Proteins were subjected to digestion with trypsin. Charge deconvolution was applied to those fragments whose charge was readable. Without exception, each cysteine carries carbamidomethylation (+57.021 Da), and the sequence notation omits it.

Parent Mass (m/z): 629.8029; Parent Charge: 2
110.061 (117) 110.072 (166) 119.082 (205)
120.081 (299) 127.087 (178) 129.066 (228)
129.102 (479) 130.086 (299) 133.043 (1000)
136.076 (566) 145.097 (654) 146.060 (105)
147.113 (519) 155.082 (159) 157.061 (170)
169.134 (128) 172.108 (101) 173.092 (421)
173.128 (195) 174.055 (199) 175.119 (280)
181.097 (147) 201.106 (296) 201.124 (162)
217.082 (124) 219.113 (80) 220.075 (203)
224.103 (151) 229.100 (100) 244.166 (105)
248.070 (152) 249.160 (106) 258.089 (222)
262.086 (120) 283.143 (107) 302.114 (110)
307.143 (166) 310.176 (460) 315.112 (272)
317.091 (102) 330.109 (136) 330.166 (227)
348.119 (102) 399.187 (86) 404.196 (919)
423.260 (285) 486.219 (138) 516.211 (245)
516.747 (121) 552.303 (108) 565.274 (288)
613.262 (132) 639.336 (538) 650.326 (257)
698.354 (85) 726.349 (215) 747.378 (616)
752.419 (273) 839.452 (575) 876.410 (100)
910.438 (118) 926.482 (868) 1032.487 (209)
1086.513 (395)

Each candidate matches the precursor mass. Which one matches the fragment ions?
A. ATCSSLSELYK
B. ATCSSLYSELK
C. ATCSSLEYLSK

A, namely ATCSSLSELYK. How many b and y ions does each candidate match? 10 for A, 7 for B and 7 for C.

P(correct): 0.99
Fragment ions:
147.113	y(1)
310.176	y(2)
423.260	y(3)
552.303	y(4)
639.336	y(5)
752.419	y(6)
839.452	y(7)
926.482	y(8)
1086.513	y(9)
173.092	b(2)
129.102	y(1)-H2O
130.086	y(1)-NH3
155.082	b(2)-H2O
315.112	b(3)-H2O
145.097	a(2)
330.166	int. LSE
133.043	imm(C(cam))
136.076	imm(Y)